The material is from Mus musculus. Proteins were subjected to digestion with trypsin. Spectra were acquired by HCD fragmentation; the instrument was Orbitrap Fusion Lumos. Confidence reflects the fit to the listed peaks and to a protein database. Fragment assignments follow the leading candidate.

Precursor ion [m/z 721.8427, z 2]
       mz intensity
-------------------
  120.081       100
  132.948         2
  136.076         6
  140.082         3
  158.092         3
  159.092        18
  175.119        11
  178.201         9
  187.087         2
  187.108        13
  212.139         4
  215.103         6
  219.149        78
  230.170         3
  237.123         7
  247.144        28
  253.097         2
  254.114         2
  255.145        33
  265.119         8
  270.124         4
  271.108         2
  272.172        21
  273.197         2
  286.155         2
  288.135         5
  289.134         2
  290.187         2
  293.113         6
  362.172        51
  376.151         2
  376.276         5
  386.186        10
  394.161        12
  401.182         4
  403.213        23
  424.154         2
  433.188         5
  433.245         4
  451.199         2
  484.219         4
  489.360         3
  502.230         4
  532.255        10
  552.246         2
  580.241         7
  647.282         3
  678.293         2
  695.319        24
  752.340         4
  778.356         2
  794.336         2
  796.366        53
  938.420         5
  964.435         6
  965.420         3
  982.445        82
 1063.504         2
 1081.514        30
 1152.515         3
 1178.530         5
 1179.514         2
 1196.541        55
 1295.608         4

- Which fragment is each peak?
  175.119 [y1 +R], 272.172 [y2 +P], 403.213 [y3 +M], 532.255 [y4 +E], 695.319 [y5 +Y], 796.366 [y6 +T], 982.445 [y7 +W], 1081.514 [y8 +V], 1196.541 [y9 +D], 1295.608 [y10 +V], 247.144 [b2 +FV], 362.172 [b3 +D], 158.092 [y1-NH3], 255.145 [y2-NH3], 386.186 [y3-NH3], 678.293 [y5-NH3], 778.356 [y6-H2O], 964.435 [y7-H2O], 965.420 [y7-NH3], 1063.504 [y8-H2O], 1178.530 [y9-H2O], 1179.514 [y9-NH3], 219.149 [a2], 187.108 [int VD-CO], 215.103 [int VD], 237.123 [int TY-CO], 265.119 [int TY], 270.124 [int WT-H2O], 286.155 [int VW], 288.135 [int WT], 293.113 [int YE], 376.151 [int TYE-H2O], 394.161 [int TYE], 401.182 [int DVW], 424.154 [int YEM], 433.188 [int WTY-H2O], 451.199 [int WTY], 502.230 [int DVWT], 580.241 [int WTYE], 120.081 [F immonium], 136.076 [Y immonium], 159.092 [W immonium]

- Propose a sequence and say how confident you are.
  FVDVWTYEMPR
ID confidence: 0.99
Alternatives: none